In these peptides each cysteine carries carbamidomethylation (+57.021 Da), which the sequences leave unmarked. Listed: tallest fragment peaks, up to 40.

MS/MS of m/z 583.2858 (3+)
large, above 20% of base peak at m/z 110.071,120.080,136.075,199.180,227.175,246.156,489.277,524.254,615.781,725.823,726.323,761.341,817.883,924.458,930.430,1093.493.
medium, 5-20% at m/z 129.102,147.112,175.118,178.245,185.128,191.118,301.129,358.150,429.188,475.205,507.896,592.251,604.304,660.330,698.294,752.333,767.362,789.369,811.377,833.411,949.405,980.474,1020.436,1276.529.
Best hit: unassigned
Precursor neutral mass: 1746.836 Da

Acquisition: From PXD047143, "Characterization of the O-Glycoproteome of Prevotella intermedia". Source species: Prevotella intermedia ATCC 25611 = DSM 20706. Recorded for this sample: strain: ATCC 25611. Proteolytic enzyme: trypsin. Acquired on Orbitrap Fusion Lumos.